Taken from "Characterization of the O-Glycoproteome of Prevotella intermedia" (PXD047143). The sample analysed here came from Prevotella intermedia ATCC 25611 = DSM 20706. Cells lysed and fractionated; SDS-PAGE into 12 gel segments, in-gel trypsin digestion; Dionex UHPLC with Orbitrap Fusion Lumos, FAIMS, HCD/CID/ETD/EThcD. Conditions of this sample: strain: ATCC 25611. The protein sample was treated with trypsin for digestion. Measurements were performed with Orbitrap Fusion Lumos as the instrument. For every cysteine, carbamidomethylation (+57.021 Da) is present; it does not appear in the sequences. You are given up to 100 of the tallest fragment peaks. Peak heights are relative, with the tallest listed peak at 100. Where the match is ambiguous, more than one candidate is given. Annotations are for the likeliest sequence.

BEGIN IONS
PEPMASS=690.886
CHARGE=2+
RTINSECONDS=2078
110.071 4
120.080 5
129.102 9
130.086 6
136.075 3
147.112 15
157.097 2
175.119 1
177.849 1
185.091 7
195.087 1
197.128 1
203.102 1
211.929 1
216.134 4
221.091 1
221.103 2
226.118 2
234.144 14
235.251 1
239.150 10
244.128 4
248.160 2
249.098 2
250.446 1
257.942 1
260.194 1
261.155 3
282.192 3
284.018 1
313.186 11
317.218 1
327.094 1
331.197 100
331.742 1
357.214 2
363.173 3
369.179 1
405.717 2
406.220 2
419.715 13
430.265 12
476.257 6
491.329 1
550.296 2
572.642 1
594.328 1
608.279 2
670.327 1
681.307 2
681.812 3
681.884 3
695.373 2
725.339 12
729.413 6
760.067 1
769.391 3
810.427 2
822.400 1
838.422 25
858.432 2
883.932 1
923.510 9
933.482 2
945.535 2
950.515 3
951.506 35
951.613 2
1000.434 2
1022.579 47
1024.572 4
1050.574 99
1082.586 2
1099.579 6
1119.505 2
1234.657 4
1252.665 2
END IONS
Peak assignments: y1 at 147.112; y2 at 234.144; y3 at 331.197; y4 at 430.265; y10 at 1099.579; y10^2 at 550.296; b2 at 282.192; b6 at 725.339; b6^2 at 363.173; b7 at 838.422; b7^2 at 419.715; b8 at 951.506; b8^2 at 476.257; b9 at 1050.574; b11 at 1234.657; y1-H2O at 129.102; y1-NH3 at 130.086; y2-H2O at 216.134; y3-H2O at 313.186; a7 at 810.427; a8 at 923.510; a9 at 1022.579; precursor-H2O^2 at 681.884; int. PS-CO at 157.097; int. PS at 185.091; int. VP at 197.128
Shortlist:
  [Delta:H(2)C(2)]-VRPGCEIIVPSK, 0.80
Neutral mass: 1379.757 Da